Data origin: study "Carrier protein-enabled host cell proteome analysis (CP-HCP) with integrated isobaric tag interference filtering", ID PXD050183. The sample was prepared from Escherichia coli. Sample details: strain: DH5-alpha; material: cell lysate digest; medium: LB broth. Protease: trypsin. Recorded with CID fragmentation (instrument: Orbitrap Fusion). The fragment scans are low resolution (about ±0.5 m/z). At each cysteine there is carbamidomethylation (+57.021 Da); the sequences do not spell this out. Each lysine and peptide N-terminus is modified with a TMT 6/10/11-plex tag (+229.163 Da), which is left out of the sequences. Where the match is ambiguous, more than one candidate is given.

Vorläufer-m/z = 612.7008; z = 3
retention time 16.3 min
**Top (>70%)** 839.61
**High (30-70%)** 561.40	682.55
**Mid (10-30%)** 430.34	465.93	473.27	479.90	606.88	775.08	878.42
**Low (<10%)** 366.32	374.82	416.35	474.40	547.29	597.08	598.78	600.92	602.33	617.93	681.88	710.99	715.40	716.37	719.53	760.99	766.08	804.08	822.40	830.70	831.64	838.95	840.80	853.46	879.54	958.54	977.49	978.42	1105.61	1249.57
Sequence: KGSQVYIEGQLR - almost certain, 99%
Formula: C76[13C]8H140N20[15N]2O23
Error: +7.3 ppm
Explained intensity: 62%
Neutral mass: 1835.081 Da
Stretches of unproven order: G2-S3
Annotation: 682.55 = b8++, 561.40 = b6++, 479.90 = b5++, 775.08 = b10++, 430.34 = b4++, 473.27 = y4+, 878.42 = y7+, 606.88 = precursor-H2O+++, 715.40 = y6+, 831.64 = b11++, 710.99 = b9++, 602.33 = y5+, 416.35 = y3+, 617.93 = b7++, 879.54 = y7+ isotope, 977.49 = y8+, 716.37 = y6+ isotope, 366.32 = b3++, 474.40 = y4+ isotope, 822.40 = b11-H2O++, 766.08 = b10-H2O++, 958.54 = b5+, 1249.57 = y11+, 1105.61 = y9+, 978.42 = y8+ isotope